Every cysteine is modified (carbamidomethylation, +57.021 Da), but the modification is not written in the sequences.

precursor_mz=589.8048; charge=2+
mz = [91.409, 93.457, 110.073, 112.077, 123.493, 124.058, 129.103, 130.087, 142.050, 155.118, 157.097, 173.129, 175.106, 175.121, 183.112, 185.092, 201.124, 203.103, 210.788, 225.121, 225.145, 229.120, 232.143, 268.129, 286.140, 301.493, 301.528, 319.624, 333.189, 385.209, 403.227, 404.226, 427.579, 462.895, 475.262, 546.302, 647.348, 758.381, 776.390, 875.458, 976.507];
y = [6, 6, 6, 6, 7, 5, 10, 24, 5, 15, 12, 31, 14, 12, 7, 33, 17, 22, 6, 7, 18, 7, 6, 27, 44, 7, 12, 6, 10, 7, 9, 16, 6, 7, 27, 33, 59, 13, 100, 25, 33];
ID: TTTVETAAATGR (very strong)
Calculated monoisotopic mass: 1177.5939 Da; Mass error: +1.0 ppm; Matched intensity: 71%; Backbone bonds with an ion: 10 of 11; Source protein: ATP synthase subunit beta (atpD, A0ABY6IBQ4); Protein's organism: Streptomyces peucetius; Order not shown by the fragments: none
What each peak is: 173.129 -> TV-CO internal, 175.106 -> a2+, 175.121 -> y1+, 183.112 -> TV-H2O internal, 185.092 -> b2-H2O+, 201.124 -> TV internal, 203.103 -> b2+, 229.120 -> VE internal, 232.143 -> y2+, 286.140 -> b3-H2O+, 333.189 -> y3+, 385.209 -> b4-H2O+, 404.226 -> y4+, 475.262 -> y5+, 546.302 -> y6+, 647.348 -> y7+, 758.381 -> y8-H2O+, 776.390 -> y8+, 875.458 -> y9+, 976.507 -> y10+

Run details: Sample origin: Streptomyces peucetius subsp. caesius. Proteolysis: trypsin. The instrument was Q Exactive HF, and the fragmentation method was HCD.